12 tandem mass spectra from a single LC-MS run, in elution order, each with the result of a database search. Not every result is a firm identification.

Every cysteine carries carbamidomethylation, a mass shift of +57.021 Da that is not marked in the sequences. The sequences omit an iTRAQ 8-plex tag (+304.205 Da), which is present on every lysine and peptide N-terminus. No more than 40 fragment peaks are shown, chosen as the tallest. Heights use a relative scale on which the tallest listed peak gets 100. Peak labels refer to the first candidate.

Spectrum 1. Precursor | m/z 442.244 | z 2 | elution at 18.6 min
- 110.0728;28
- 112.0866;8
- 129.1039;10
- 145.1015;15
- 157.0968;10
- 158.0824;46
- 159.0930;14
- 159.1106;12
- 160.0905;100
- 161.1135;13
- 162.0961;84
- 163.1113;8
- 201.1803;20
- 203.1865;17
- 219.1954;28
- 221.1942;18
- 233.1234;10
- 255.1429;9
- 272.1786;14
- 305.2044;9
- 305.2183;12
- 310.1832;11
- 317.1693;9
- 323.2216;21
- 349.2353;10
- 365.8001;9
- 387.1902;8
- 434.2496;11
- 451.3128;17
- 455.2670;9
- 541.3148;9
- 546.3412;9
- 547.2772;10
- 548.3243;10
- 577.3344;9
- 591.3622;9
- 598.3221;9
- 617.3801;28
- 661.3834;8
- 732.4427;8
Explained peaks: none made
Rank 1: unassigned

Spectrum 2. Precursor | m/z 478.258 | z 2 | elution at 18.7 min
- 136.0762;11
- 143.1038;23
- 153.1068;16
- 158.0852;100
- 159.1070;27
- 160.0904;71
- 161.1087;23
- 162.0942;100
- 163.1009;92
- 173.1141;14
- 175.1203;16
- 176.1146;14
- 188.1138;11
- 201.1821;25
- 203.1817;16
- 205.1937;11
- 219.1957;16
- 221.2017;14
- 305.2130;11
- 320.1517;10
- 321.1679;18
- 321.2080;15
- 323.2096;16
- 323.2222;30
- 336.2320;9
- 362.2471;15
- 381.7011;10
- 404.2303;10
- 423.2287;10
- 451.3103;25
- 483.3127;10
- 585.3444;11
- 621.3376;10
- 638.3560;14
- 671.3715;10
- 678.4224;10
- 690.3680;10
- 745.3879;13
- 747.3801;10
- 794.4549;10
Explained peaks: none made
Rank 1: no reliable match

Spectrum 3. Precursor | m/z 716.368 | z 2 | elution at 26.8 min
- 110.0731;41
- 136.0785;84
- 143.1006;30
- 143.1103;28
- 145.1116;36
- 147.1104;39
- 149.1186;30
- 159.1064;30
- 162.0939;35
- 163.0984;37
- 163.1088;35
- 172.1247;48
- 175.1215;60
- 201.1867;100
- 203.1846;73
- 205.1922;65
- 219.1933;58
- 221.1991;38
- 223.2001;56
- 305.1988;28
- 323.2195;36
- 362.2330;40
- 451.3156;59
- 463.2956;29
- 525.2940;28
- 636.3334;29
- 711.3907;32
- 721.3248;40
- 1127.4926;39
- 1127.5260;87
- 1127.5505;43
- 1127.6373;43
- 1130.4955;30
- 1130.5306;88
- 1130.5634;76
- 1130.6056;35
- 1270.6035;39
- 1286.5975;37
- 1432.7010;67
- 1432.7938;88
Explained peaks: none made
Rank 1: unknown

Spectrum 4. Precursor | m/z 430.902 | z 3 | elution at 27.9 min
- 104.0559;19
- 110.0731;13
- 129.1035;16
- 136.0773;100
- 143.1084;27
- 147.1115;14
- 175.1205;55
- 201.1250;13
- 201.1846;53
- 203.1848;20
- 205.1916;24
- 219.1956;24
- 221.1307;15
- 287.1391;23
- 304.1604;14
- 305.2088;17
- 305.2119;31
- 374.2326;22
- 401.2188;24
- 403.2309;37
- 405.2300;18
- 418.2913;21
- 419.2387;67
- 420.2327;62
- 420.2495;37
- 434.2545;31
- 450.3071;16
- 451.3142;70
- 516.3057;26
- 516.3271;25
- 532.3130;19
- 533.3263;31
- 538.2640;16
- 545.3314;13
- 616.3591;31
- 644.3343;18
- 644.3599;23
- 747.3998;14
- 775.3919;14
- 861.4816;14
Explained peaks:
- y1, 175.12
- b2, 516.31
- b4, 775.39
- tag ion, 305.21
Rank 1: NPVCANRR
Match probability: 35%

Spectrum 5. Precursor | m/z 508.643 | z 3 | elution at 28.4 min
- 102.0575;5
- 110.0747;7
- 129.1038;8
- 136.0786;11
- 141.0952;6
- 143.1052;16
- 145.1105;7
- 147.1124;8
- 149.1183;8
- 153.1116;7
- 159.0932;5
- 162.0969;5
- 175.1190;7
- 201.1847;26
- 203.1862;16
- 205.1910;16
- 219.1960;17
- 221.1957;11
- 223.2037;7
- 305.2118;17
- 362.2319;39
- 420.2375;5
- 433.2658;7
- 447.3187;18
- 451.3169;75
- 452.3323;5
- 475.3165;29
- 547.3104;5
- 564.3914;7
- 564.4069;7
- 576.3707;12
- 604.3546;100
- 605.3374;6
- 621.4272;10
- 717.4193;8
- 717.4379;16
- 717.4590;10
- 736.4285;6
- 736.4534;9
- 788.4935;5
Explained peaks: none made
Rank 1: no confident match

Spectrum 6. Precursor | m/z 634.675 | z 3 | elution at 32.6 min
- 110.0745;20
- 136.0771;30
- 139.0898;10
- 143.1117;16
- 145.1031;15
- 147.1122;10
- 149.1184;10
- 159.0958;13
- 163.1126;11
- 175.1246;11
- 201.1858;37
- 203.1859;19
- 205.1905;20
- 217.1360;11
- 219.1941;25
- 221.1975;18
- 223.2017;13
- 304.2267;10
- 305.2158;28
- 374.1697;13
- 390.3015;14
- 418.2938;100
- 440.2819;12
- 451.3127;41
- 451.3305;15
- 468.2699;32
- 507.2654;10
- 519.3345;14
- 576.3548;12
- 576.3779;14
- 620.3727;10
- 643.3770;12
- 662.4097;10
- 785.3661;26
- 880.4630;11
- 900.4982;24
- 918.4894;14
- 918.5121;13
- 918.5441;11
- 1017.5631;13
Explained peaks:
- y1, 451.31
- b1, 418.29
- b3, 662.41
- a1, 390.30
- internal-PFE, 374.17
Rank 1: LPFEQAESNMK
Match probability: 25%

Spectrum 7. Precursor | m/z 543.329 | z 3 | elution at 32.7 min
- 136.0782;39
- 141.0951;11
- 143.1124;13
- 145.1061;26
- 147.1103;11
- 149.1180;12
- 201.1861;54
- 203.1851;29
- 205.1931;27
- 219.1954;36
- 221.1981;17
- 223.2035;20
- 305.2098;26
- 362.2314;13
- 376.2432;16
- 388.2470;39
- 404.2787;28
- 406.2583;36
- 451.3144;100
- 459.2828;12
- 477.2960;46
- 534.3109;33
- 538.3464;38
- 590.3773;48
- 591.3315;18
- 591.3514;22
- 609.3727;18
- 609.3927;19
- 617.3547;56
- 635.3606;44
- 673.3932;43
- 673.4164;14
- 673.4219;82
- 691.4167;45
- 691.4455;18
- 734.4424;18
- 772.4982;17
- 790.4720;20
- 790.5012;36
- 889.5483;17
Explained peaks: none made
Rank 1: none found

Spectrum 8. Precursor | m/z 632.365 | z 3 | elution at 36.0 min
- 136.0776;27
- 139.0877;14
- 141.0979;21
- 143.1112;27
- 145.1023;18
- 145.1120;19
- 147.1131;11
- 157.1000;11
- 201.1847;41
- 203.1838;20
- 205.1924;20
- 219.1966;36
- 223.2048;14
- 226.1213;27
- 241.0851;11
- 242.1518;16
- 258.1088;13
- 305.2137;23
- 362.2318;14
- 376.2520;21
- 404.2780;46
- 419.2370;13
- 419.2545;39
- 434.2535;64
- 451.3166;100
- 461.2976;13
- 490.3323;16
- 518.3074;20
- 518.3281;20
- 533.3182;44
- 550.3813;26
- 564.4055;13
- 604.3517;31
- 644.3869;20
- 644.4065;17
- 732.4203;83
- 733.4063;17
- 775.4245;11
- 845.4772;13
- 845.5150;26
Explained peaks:
- y1, 451.32
- y2, 564.41
- b1, 434.25
- b3, 644.39
- b4, 775.42
- tag ion, 305.21
Rank 1: EPLMPSPQFIK
Match probability: 75%

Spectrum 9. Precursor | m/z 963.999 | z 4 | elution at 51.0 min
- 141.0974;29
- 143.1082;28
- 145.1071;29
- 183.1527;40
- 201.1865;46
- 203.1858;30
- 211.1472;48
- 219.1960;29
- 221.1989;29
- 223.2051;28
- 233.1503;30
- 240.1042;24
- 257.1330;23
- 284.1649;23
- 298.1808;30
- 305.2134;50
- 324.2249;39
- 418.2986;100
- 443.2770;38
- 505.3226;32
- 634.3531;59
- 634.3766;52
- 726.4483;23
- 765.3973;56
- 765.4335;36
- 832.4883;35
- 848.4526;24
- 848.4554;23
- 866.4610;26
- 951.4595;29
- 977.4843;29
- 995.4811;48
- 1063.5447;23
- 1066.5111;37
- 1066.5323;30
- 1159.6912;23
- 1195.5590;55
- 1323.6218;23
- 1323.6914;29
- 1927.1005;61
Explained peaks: none made
Rank 1: none found

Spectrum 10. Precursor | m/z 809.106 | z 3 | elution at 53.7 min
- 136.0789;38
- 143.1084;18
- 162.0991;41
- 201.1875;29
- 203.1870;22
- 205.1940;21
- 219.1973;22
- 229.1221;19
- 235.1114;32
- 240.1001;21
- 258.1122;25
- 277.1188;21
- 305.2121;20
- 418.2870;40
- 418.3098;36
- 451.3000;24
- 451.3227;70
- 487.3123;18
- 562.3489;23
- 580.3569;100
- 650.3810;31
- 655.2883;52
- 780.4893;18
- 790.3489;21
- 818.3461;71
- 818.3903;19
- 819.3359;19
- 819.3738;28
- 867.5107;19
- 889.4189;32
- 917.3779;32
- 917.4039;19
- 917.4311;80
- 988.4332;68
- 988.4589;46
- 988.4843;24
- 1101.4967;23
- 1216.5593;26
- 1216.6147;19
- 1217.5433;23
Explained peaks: none made
Rank 1: unassigned

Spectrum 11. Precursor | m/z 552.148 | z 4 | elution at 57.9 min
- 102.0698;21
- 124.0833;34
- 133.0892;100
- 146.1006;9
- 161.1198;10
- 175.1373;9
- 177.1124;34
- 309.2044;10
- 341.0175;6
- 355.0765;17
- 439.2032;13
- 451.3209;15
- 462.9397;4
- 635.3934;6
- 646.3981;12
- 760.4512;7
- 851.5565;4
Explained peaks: none made
Rank 1: not identified

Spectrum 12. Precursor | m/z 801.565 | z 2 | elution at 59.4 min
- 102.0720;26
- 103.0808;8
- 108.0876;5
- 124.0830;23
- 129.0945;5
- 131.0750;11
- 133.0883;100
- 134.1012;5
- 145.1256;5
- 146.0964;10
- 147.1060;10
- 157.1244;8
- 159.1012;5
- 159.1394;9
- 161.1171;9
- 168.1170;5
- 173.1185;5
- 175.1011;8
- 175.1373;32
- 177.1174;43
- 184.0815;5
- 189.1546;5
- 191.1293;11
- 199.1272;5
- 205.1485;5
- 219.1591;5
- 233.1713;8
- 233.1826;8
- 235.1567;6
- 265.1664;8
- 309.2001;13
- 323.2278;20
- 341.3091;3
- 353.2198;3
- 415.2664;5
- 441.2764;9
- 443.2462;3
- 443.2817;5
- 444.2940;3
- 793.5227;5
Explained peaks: none made
Rank 1: unassigned

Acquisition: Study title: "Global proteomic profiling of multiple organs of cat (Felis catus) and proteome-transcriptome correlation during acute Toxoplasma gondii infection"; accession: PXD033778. The sample under study is from Felis catus. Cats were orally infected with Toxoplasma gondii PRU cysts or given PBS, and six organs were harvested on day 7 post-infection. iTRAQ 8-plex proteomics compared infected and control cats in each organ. Recorded for this sample: time: 7 days post-infection. The digest was prepared with trypsin. Spectrometer: TripleTOF 5600.